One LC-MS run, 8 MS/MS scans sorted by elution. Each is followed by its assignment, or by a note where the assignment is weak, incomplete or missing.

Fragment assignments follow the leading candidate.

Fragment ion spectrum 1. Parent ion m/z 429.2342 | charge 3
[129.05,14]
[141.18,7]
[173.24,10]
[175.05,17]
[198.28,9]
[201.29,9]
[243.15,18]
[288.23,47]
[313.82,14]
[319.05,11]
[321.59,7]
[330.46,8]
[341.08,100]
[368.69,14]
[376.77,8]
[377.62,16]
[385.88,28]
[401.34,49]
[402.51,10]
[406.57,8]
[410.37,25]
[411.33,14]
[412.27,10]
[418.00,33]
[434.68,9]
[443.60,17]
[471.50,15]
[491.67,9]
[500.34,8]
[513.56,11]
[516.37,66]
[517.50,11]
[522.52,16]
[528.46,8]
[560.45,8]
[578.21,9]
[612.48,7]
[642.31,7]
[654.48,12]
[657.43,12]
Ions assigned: none made
Rank 1: unidentified

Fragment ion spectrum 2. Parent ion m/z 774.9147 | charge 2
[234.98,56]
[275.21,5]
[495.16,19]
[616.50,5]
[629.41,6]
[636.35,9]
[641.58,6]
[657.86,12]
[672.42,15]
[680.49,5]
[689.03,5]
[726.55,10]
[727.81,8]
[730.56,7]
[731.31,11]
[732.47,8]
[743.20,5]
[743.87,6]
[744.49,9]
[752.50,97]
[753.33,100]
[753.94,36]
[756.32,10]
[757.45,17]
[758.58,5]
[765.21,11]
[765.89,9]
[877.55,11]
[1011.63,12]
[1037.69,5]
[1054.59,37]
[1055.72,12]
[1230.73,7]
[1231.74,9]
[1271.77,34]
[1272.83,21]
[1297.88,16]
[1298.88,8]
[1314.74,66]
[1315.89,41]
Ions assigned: {"234.98": "b2", "495.16": "b4", "616.50": "b11^2+", "657.86": "y11^2+", "672.42": "y5", "726.55": "y12^2+", "756.32": "y6-NH3", "765.89": "p-H2O^2+", "877.55": "b8", "1037.69": "y9-NH3", "1054.59": "y9", "1055.72": "y9 isotope", "1231.74": "b11", "1314.74": "y11", "1315.89": "y11 isotope"}
Rank 1: PHPYPALTPEQK(carb)K (doubtful, 35%)

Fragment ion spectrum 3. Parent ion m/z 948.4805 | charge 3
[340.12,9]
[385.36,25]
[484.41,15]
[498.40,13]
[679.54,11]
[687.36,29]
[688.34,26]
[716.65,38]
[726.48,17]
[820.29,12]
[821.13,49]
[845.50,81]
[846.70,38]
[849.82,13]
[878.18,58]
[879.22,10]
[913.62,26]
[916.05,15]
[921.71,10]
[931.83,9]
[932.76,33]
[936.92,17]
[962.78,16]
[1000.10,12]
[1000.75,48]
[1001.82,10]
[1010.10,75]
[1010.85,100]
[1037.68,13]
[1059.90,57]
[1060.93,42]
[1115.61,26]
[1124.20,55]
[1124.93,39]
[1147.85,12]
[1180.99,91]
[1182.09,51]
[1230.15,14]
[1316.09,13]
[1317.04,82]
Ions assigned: {"385.36": "b4", "484.41": "b5", "687.36": "y11^2+", "716.65": "y6", "726.48": "b7", "845.50": "y7", "846.70": "y7 isotope", "878.18": "y22^3+", "962.78": "b9", "1000.10": "b17^2+", "1010.10": "y16^2+", "1059.90": "y17^2+", "1124.20": "y18^2+", "1180.99": "y19^2+", "1230.15": "y20^2+", "1316.09": "y22^2+"}
Rank 1: VLGDVIEVHGK(cam)HEERQDEHGFISR (doubtful, 25%) / VLGDVIEVH(cam)GKHEERQDEHGFISR (doubtful, 15%) / VLGDVIEVHGKH(cam)EERQDEHGFISR (doubtful, 15%) / VLGDVIEVHGKHE(cam)ERQDEHGFISR (doubtful, 10%)

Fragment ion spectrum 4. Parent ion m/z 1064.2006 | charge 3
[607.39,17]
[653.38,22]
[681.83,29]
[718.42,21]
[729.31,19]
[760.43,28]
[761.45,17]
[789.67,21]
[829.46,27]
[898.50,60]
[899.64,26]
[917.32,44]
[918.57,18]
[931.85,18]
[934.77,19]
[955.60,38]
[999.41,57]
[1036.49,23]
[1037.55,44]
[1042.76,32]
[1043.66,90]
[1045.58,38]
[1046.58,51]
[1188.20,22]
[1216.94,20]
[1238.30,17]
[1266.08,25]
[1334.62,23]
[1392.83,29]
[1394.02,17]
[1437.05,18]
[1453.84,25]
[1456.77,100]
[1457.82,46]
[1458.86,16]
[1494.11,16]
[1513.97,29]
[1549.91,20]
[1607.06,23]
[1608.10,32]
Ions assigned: {"607.39": "y5", "760.43": "b7", "761.45": "b7 isotope", "898.50": "y8", "899.64": "y8 isotope", "934.77": "y16^2+", "999.41": "y9", "1036.49": "b9", "1266.08": "y22^2+", "1334.62": "y23^2+", "1456.77": "y13", "1457.82": "y13 isotope", "1513.97": "b27-H2O^2+", "1549.91": "b14"}
Rank 1: ALSDHHVYLEGTLLK(cam)PNM(ox)VTPGHAC(cam)TQK (doubtful, 20%) / ALSDHHVYLEGTLLK(cam)P(ox)NMVTPGHAC(cam)TQK (doubtful, 10%)

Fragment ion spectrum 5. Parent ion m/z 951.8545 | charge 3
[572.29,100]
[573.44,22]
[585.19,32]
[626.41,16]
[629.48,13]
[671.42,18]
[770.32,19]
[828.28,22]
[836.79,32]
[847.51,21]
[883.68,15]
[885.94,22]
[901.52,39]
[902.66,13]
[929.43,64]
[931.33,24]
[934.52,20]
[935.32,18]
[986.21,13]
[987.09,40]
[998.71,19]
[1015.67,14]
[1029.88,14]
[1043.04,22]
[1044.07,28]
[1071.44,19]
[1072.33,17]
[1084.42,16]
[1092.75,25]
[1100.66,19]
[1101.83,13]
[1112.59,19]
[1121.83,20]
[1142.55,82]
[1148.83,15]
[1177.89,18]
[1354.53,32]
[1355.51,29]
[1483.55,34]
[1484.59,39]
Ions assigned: {"572.29": "y5", "573.44": "y5 isotope", "671.42": "b6", "770.32": "b7", "828.28": "y21^3+ or y14-NH3^2+", "836.79": "y14^2+", "847.51": "y22^3+", "883.68": "b8", "929.43": "y16^2+", "986.21": "y17^2+", "1043.04": "y18^2+", "1084.42": "b19^2+", "1100.66": "y9", "1101.83": "y9 isotope", "1148.83": "y20^2+", "1354.53": "b24^2+"}
Rank 1: AENGK(cm)LVINGKPITIFQERDPTNIK (doubtful, 35%)

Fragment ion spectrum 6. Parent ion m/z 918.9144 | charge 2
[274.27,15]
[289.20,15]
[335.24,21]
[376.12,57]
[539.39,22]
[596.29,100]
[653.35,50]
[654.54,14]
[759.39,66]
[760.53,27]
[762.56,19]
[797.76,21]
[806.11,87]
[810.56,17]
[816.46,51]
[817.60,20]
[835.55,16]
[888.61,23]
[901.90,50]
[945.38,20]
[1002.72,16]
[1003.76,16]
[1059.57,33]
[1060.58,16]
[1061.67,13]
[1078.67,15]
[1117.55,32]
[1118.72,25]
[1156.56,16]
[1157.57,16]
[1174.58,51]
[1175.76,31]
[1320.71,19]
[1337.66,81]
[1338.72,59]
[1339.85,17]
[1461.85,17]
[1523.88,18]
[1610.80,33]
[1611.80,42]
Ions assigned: {"289.20": "y2", "376.12": "y3", "539.39": "y4", "596.29": "y5", "759.39": "y6", "760.53": "y6 isotope", "762.56": "y11^2+", "806.11": "y12^2+", "835.55": "b6", "888.61": "y7", "1002.72": "y8", "1078.67": "b8", "1156.56": "y9-H2O", "1157.57": "y9-NH3", "1174.58": "y9", "1175.76": "y9 isotope", "1320.71": "y10-NH3", "1337.66": "y10", "1338.72": "y10 isotope", "1461.85": "b11", "1523.88": "y11", "1610.80": "y12"}
Rank 1: LISWYD(cam)NEYGYSNR (tentative, 40%) / LISWYDNE(cam)YGYSNR (doubtful, 35%)

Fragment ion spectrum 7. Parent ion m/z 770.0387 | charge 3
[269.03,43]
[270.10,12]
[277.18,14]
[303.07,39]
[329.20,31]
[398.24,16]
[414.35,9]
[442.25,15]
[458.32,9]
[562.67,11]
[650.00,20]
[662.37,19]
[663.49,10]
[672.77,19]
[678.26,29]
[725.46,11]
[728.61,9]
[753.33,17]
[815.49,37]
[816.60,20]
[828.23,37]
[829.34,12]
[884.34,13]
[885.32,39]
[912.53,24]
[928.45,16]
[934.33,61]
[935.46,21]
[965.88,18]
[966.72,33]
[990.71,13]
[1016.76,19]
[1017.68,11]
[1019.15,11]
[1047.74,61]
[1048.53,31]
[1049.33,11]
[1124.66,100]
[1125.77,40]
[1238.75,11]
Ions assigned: {"303.07": "y2", "329.20": "b4", "442.25": "b5", "725.46": "b8", "828.23": "y14^2+", "884.34": "y15^2+", "934.33": "y16^2+", "990.71": "y17^2+", "1019.15": "y18^2+", "1047.74": "y19^2+", "1238.75": "y10"}
Rank 1: DVGGIVLANAC(cam)GPC(cam)IGQWDRK plus a sodium ion in place of a proton (+21.982 Da), site not determined (tentative, 40%)

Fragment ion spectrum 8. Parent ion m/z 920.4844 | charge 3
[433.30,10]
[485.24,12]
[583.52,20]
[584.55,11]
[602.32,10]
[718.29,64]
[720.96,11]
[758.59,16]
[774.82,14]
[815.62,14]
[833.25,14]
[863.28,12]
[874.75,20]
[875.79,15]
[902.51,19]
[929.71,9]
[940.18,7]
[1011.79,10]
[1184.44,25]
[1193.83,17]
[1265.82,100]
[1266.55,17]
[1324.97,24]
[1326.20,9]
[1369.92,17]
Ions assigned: none made
Rank 1: none found

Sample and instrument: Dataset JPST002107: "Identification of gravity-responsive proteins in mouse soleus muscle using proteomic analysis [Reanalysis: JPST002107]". The sample analysed here came from Mus musculus. Recorded for this sample: strain: C57BL/6J; material: soleus muscle; treatment: spaceflight. Enzymatic digestion was performed using trypsin. Instrument used: LTQ Orbitrap Elite. The fragment scans are low resolution (about ±0.5 m/z).